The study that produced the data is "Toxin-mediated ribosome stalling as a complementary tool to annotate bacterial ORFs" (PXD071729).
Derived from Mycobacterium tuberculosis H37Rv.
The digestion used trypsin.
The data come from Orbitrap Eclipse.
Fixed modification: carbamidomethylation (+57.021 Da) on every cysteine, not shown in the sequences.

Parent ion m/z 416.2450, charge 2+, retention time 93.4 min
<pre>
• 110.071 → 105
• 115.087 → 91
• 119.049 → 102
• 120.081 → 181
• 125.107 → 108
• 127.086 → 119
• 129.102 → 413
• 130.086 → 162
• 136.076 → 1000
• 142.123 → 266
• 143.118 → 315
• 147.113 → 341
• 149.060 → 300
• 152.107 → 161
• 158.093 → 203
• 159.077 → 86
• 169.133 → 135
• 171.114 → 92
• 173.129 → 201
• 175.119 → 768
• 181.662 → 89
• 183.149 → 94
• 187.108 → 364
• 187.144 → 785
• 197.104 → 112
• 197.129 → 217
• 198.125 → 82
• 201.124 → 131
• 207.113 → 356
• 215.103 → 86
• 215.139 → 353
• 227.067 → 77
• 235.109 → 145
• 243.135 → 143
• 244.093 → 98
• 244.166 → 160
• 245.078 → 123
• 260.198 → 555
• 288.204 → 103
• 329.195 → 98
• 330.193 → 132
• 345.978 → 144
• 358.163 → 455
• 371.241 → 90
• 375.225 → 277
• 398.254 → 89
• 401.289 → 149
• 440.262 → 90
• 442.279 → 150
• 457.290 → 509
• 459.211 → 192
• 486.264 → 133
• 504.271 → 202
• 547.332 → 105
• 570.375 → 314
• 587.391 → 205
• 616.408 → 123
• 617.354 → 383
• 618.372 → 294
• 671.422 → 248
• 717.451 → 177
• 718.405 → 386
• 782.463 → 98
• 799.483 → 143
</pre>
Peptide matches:
#1 LTLEDLK - likely
#2 LTIEDLK - long shot
Leucine and isoleucine cannot be told apart here.
Measured neutral mass: 830.475 Da
Ions assigned for the leading candidate: 129.10 = y1-H2O, 130.09 = y1-NH3, 147.11 = y1, 187.14 = a2, 197.13 = b2-H2O, 215.14 = b2, 260.20 = y2, 358.16 = int(LED), 375.23 = y3, 459.21 = int(TLED), 486.26 = y4-H2O, 504.27 = y4, 617.35 = y5, 718.41 = y6